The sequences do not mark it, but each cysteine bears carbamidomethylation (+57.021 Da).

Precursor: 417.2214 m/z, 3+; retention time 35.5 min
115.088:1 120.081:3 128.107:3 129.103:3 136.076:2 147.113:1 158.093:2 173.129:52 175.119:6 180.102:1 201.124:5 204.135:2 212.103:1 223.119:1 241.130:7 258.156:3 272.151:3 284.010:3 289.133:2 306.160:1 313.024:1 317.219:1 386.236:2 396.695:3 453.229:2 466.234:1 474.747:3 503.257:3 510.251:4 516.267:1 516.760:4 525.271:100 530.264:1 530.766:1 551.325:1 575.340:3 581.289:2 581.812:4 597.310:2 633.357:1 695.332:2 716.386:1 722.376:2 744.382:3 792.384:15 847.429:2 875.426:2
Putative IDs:
  SITRPNAGFMR	0.99
Modifications: none
Molecular formula: C53H88N18O15S
Share of listed intensity explained: 80%
Protein: Protein phosphatase Slingshot homolog 1 (SSH1, Q8WYL5)
Protein's organism: Homo sapiens
Precursor neutral mass: 1248.642 Da
Residues whose order the peaks leave open: none
Fragment annotation: 120.081 -> imm F, 158.093 -> y1-17, 173.129 -> a2, 175.119 -> y1, 201.124 -> b2, 212.103 -> internal PN, 258.156 -> internal TR, 289.133 -> y2-17, 306.160 -> y2, 396.695 -> y7^2, 453.229 -> y3, 466.234 -> y8-17^2, 474.747 -> y8^2, 510.251 -> y4, 516.267 -> y9-18^2, 516.760 -> y9-17^2, 525.271 -> y9^2, 581.289 -> y5, 581.812 -> y10^2, 695.332 -> y6, 792.384 -> y7

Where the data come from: Organism(s): Homo sapiens. Proteins were subjected to digestion with trypsin. Ion dissociation was performed by HCD.